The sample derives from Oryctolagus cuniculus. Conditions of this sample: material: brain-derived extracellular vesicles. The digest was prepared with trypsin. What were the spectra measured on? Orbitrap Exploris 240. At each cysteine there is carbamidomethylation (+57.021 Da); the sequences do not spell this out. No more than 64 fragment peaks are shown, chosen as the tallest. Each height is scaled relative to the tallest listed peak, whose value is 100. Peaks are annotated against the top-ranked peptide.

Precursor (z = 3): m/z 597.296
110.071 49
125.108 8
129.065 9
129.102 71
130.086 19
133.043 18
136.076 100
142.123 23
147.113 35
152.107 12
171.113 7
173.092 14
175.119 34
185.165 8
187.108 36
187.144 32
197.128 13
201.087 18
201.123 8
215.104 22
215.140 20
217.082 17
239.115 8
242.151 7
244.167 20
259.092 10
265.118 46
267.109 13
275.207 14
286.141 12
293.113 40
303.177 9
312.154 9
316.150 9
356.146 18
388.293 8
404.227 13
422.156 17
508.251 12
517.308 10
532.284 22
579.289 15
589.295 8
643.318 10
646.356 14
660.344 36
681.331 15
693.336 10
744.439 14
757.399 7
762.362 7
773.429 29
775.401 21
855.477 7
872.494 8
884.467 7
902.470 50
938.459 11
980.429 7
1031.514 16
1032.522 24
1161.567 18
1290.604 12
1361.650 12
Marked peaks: y1-18 (129.10); y1 (147.11); a2 (187.14); y8 (1032.52); b2 (215.14); y1-17 (130.09); immonium C(cam) (133.04); y9 (1161.57); y11^2 (681.33); y2 (275.21); y6 (744.44); b2-18 (197.13); int DVA (286.14); y11 (1361.65); y10 (1290.60); y8-17^2 (508.25); int TDV (316.15); b3-18 (312.15); y7 (872.49); y3 (388.29); y7-17 (855.48)
ID: LTDVAEECQNNQLKK - 99%
Explained intensity: 31%; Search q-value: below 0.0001; Protein match: 1-phosphatidylinositol 4,5-bisphosphate phosphodiesterase (PLCB1, A0A5F9CT82); Location: 1041-1055; Observed mass: 1788.866 Da; Residues whose order the peaks leave open: L1-T2, D3-V4, N10-Q12
Probably co-isolated: YEELQQTAGR [z=2] - y1 (175.12); b2 (293.11); y3 (303.18); y4 (404.23); b3 (422.16); y5 (532.28); y6 (660.34); y7 (773.43); y8 (902.47); y9 (1031.51)